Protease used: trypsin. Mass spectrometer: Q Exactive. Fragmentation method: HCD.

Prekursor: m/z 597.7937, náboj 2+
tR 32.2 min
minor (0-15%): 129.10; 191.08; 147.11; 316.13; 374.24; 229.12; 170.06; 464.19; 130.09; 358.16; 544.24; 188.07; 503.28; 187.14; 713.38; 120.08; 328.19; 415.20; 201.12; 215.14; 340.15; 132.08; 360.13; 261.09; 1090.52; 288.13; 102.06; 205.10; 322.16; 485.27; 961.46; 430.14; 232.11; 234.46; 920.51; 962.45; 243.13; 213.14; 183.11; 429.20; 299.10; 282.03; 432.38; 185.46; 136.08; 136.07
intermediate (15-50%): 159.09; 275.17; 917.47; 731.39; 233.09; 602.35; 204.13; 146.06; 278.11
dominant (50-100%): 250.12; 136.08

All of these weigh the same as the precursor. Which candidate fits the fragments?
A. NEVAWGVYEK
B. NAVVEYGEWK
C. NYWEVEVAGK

Choice C, NYWEVEVAGK. The b and y ions that match come to 1 for A, 1 for B and 10 for C.

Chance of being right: 0.99
Annotated peaks: 147.11 (y1 +K), 204.13 (y2 +G), 275.17 (y3 +A), 374.24 (y4 +V), 503.28 (y5 +E), 602.35 (y6 +V), 731.39 (y7 +E), 917.47 (y8 +W), 278.11 (b2 +NY), 464.19 (b3 +W), 129.10 (y1-H2O), 130.09 (y1-NH3), 485.27 (y5-H2O), 713.38 (y7-H2O), 261.09 (b2-NH3), 250.12 (a2), 201.12 (EV-CO internal), 229.12 (EV internal), 288.13 (WE-CO internal), 316.13 (WE internal), 328.19 (VEV internal), 340.15 (EVE-H2O internal), 358.16 (EVE internal), 415.20 (WEV internal), 544.24 (WEVE internal), 102.06 (imm. E), 136.08 (imm. Y), 159.09 (imm. W)